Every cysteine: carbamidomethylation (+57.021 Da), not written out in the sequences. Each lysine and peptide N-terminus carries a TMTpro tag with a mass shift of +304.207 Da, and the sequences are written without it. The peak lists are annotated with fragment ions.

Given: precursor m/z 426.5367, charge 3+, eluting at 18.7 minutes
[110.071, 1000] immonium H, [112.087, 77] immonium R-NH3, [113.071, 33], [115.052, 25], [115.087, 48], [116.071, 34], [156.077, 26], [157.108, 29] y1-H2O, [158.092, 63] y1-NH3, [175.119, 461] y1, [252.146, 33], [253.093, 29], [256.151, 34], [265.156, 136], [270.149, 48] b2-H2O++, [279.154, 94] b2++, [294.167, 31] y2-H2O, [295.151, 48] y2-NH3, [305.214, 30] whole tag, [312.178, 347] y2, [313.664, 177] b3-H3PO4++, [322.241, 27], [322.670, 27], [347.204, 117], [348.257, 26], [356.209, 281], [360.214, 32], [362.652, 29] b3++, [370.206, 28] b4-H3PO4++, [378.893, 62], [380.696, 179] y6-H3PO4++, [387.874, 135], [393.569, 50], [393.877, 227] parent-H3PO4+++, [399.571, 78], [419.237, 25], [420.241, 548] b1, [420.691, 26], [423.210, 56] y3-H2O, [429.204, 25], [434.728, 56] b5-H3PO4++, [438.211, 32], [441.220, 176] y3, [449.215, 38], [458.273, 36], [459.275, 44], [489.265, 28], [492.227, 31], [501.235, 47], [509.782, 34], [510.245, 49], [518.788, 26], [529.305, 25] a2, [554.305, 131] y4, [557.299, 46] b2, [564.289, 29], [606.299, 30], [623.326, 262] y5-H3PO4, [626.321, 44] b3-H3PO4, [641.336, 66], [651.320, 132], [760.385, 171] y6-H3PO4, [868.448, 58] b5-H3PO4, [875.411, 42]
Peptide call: DHS(+79.97)LEHR
Confidence: 0.99
Modified residues: phosphorylation on S3
Chemical formula: C44[13C]7H82N15[15N]2O19P
Calculated monoisotopic mass: 1276.5886 Da
Backbone bonds with an ion: 6 of 6
Taxon: Homo sapiens
Neutral mass: 1276.588 Da
Residues whose order the peaks leave open: none

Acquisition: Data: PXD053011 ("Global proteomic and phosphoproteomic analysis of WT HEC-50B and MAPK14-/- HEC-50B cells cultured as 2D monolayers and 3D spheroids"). Species: Homo sapiens. Conditions of this sample: strain: HEC-50B; material: cells; time: 12 days culture; extract: phosphopeptides (Fe-NTA enrichment); mixed conditions: wild type and MAPK14 knockout, 2D monolayer and 3D spheroid; fraction: 2. Protein cleavage by trypsin. Run on Orbitrap Exploris 480, fragmented with HCD.